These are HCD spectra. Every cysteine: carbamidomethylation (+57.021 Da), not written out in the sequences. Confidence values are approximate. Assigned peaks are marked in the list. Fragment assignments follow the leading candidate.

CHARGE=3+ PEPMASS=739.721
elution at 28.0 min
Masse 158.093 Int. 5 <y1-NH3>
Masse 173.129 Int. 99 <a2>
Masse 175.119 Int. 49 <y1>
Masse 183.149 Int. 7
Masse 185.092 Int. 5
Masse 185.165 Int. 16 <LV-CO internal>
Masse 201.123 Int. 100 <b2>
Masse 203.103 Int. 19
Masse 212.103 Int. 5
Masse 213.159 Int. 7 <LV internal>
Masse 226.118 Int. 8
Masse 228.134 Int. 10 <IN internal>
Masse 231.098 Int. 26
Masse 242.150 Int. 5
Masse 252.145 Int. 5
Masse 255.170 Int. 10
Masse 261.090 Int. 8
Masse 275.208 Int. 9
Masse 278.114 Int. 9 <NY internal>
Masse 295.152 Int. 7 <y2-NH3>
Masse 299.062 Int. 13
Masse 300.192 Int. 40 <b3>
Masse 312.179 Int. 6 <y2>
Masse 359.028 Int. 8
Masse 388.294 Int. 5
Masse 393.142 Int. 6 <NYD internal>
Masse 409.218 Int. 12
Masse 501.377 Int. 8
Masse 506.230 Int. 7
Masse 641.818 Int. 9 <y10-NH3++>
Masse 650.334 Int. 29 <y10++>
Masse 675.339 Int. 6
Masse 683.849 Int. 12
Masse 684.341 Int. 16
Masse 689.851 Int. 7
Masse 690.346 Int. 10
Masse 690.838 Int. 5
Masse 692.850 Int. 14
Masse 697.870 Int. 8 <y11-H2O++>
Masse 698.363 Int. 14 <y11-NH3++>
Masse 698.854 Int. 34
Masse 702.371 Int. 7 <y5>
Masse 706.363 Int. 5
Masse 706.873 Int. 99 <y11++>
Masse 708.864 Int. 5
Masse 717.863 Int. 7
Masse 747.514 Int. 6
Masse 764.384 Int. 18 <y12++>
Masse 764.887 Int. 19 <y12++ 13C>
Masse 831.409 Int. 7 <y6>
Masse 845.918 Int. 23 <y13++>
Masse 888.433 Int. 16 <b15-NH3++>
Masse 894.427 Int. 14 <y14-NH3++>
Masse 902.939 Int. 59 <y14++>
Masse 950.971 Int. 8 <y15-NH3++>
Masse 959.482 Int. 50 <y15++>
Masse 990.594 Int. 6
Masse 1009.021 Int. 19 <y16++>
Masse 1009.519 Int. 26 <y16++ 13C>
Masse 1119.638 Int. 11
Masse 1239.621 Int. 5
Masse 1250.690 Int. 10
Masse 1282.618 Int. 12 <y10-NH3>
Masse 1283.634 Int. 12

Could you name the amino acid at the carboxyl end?
Arginine [R].

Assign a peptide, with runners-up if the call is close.
SLVINYDLPTNRENYIHR
Match confidence: high

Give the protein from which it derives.
Eukaryotic initiation factor 4A-I (EIF4A1, P60842), residues 342 to 359; number of other genes with the same peptide: 1.